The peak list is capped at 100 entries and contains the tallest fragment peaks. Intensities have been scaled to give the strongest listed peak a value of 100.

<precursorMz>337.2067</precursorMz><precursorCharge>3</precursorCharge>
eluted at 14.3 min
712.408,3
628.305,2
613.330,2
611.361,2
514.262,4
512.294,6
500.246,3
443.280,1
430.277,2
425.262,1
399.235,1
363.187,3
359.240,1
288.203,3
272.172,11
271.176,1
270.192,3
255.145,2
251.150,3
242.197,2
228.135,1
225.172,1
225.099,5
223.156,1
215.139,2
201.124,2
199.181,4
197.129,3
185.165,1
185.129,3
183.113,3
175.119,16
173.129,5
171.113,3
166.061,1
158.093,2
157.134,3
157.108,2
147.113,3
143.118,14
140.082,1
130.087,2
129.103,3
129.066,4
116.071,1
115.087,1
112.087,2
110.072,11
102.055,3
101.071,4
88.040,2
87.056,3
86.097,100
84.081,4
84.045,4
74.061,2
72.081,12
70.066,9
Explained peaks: y_1 (147.113), y_1(2+) (74.061), y_3 (363.187), y_4 (500.246), y_5 (613.330), y_1-H2O (129.103), y_1-NH3 (130.087), a_2 (199.181), internal-AV-CO (143.118), internal-IA-CO (157.134), internal-AV (171.113), internal-IA (185.129), internal-IH-CO (223.156), internal-HS (225.099), internal-IH (251.150), V immonium (72.081), E-H2O immonium (84.045), K-NH3 immonium (84.081), L/I immonium (86.097), E immonium (102.055), H immonium (110.072)
Assignment: IIAVIHSEK
Assignment confidence: 0.98
Modified residues: none | Molecular formula: C46H80N12O13 | Calculated monoisotopic mass: 1008.5968 Da | Precursor error: +1.5 ppm | Explained intensity: 63% | Bonds covered: 4 of 8 | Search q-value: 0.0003 | Precursor neutral mass: 1008.598 Da | Stretches of unproven order: I1-V4, S7-E8
Likely interfering peptide: AGGLTVSHLR, charge 3, m/z 337.53; its peaks: b_2 (129.066), y_1 (175.119), y_2 (288.203), y_3 (425.262), y_4 (512.294), y_5 (611.361), y_6 (712.408)

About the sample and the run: Cleavage enzyme: trypsin. Fragmentation method: HCD.